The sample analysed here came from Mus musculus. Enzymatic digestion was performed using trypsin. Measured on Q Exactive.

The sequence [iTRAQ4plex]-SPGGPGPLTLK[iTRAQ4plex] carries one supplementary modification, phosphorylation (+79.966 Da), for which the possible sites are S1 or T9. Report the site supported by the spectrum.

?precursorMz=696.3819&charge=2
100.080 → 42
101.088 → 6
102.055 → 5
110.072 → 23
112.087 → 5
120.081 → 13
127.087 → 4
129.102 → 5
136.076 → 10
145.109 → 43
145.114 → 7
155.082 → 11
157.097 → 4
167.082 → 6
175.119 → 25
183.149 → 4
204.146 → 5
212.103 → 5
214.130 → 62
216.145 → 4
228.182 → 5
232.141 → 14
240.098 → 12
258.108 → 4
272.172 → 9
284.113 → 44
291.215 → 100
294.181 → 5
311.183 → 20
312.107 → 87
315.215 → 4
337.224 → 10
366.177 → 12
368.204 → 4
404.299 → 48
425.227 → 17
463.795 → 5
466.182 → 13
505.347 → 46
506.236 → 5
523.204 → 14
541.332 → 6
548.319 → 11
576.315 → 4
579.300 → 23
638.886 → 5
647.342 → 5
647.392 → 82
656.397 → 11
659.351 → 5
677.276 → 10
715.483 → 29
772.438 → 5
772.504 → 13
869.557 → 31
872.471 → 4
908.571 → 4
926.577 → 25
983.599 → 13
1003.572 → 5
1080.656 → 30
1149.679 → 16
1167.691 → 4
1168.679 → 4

It sits on S1: [iTRAQ4plex]-S[Phospho]PGGPGPLTLK[iTRAQ4plex]. There is a fit between b1 at 312.107, y3 at 505.347 and y7 at 869.557 and S1, and none between b1 at 312.107, y3 at 505.347 and y7 at 869.557 and T9.

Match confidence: 99%
Peak labels:
127.087: internal PG-CO
145.109: whole tag
155.082: internal PG
212.103: internal PGG
284.113: a1
291.215: y1
311.183: b2-H3PO4
312.107: b1
366.177: internal PGGPG
368.204: b3-H3PO4
404.299: y2
425.227: b4-H3PO4
463.795: y8²⁺
466.182: b3
505.347: y3
523.204: b4
579.300: b6-H3PO4
647.392: parent-H3PO4²⁺
677.276: b6
715.483: y5
772.504: y6
869.557: y7
908.571: y8-H2O
926.577: y8
983.599: y9
1003.572: b10-H3PO4
1080.656: y10